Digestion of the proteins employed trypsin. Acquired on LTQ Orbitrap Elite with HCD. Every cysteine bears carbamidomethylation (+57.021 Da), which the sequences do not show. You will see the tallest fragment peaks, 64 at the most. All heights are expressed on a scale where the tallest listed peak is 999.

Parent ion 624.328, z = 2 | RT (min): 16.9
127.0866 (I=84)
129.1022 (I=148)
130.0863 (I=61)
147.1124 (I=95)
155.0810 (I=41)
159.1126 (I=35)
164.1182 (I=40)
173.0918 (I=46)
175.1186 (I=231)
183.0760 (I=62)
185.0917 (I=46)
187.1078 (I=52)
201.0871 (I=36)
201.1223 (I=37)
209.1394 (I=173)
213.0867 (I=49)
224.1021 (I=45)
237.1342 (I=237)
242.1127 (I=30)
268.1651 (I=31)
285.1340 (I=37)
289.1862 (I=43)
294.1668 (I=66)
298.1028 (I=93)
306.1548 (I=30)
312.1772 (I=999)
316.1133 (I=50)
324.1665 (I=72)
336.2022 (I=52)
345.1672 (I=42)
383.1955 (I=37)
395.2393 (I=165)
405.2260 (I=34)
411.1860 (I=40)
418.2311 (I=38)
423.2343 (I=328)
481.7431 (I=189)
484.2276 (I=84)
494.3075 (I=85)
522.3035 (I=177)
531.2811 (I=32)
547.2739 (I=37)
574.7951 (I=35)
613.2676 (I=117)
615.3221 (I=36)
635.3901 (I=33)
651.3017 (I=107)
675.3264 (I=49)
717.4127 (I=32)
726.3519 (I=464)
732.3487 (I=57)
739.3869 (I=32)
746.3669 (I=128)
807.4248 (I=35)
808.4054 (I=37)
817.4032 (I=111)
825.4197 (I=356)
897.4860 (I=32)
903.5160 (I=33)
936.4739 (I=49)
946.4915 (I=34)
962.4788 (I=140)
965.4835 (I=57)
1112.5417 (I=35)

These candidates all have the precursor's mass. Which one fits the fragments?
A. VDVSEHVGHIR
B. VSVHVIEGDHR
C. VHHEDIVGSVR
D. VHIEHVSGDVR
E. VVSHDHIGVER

Choice B (VSVHVIEGDHR). b and y ions matched in the spectrum: 2 for A, 15 for B, 3 for C, 3 for D and 7 for E.

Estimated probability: 0.99
Fragment annotation:
a2	159.1126
y1	175.1186
b2	187.1078
int. VH-CO	209.1394
int. VH	237.1342
b3-H2O	268.1651
y2-H2O	294.1668
int. SVH-H2O	306.1548
y2	312.1772
int. SVH	324.1665
int. VHV	336.2022
a4	395.2393
b4-H2O	405.2260
b4	423.2343
y8^2	481.7431
y4	484.2276
a5	494.3075
b5	522.3035
y9^2	531.2811
y10^2	574.7951
y5	613.2676
precursor-H2O^2	615.3221
b6	635.3901
y6	726.3519
y7	825.4197
b9	936.4739
y8	962.4788